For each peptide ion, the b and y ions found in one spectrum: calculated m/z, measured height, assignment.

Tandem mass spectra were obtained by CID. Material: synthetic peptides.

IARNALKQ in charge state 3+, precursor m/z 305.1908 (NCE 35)
(147.076) 3 y1
(185.128) 3 b2
(228.140) 11 b4++
(230.150) 2 y4++
(263.658) 2 b5++
(275.171) 4 y2
(287.171) 7 y5++
(341.230) 3 b3
(365.222) 20 y6++
(384.248) 2 b7++
(388.255) 5 y3
(400.741) 100 y7++
(526.310) 2 b5

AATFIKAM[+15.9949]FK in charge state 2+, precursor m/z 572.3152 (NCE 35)
(244.129) 8 b3
(294.181) 6 y2
(377.220) 3 y6++
(391.198) 8 b4
(441.217) 9 y3
(450.754) 23 y7++
(501.278) 100 y8++
(504.282) 13 b5
(512.254) 34 y4
(536.797) 11 y9++
(632.377) 1 b6
(640.349) 45 y5
(703.414) 5 b7
(753.433) 39 y6
(850.449) 7 b8
(900.501) 18 y7
(997.518) 6 b9
(1001.549) 8 y8

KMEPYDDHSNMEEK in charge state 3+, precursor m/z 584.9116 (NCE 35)
(195.096) 1 b3++
(243.623) 3 b4++
(260.143) 2 b2
(276.155) 16 y2
(389.185) 6 b3
(405.198) 2 y3
(437.690) 17 y7++
(486.238) 19 b4
(495.203) 49 y8++
(508.711) 8 b8++
(536.238) 3 y4
(552.717) 9 y9++
(609.248) 4 b10++
(634.248) 5 y10++
(650.281) 7 y5
(674.768) 9 b11++
(682.775) 50 y11++
(737.313) 24 y6
(739.290) 67 b12++
(747.296) 26 y12++
(764.328) 30 b6
(803.811) 31 b13++
(812.816) 100 y13++
(874.372) 4 y7
(879.355) 9 b7
(989.399) 2 y8
(1104.426) 2 y9
(1364.542) 2 y11

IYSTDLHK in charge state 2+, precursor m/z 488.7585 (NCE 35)
(147.113) 1 y1
(277.155) 24 b2
(284.172) 1 y2
(350.685) 3 y6++
(364.187) 4 b3
(397.256) 5 y3
(415.706) 1 b7++
(432.217) 14 y7++
(512.283) 2 y4
(580.261) 3 b5
(613.330) 7 y5
(700.362) 100 y6
(830.404) 4 b7
(863.426) 10 y7

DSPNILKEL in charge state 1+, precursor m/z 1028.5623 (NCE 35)
(389.239) 13 y3
(414.162) 4 b4
(502.324) 14 y4
(527.246) 30 b5
(615.408) 4 y5
(640.330) 43 b6
(729.451) 4 y6
(768.425) 6 b7
(826.503) 38 y7
(897.468) 100 b8
(913.535) 97 y8

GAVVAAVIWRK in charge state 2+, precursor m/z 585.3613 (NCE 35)
(228.134) 8 b3
(303.214) 4 y2
(327.203) 5 b4
(386.745) 2 y6++
(398.240) 7 b5
(422.264) 7 y7++
(469.277) 14 b6
(471.798) 25 y8++
(489.293) 17 y3
(512.309) 2 b10++
(521.332) 15 y9++
(556.851) 100 y10++
(568.345) 12 b7
(602.377) 24 y4
(681.429) 5 b8
(701.446) 26 y5
(772.483) 37 y6
(843.520) 42 y7
(867.509) 2 b9
(942.588) 14 y8
(1023.610) 6 b10
(1041.657) 5 y9